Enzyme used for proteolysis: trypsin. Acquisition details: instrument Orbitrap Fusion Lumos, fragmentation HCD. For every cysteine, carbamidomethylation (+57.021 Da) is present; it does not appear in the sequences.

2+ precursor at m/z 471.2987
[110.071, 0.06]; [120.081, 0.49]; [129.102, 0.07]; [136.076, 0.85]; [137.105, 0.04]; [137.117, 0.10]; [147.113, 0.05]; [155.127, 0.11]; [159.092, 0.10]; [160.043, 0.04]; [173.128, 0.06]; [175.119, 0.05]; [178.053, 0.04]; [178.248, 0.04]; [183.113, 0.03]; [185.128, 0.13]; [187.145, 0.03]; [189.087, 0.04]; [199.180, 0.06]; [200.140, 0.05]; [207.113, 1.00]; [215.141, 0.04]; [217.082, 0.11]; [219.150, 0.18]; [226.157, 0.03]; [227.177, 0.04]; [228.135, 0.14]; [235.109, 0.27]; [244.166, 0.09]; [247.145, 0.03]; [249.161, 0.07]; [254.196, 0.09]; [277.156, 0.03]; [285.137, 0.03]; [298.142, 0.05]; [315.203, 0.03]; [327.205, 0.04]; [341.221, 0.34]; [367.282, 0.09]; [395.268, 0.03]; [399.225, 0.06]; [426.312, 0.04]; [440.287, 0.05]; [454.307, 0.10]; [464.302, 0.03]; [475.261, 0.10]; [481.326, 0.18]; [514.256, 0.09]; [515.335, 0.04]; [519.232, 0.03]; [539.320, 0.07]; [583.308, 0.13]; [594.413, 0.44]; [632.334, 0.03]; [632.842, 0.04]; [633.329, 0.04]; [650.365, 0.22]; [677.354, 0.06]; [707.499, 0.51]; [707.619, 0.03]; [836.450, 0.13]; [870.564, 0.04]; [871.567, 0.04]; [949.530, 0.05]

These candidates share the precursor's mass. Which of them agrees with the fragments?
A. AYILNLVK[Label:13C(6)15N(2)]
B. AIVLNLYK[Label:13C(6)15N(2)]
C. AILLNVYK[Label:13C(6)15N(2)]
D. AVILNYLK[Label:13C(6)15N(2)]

Best fit: A
The number of matched b and y ions is 8 for A, 3 for B, 3 for C and 2 for D.

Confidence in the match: secure, 99%
Ions assigned: 136.08 is imm(Y), 137.12 is y(1)-H2O, 155.13 is y(1), 199.18 is IL-CO internal, 200.14 is LN-CO internal, 207.11 is a(2), 227.18 is IL internal, 228.14 is LN internal, 235.11 is b(2), 249.16 is YI-CO internal, 254.20 is y(2), 277.16 is YI internal, 327.21 is NLV internal, 341.22 is ILN internal, 367.28 is y(3), 440.29 is LNLV internal, 454.31 is ILNL internal, 464.30 is y(4)-NH3, 481.33 is y(4), 594.41 is y(5), 707.50 is y(6), 870.56 is y(7), 871.57 is y(7) isotope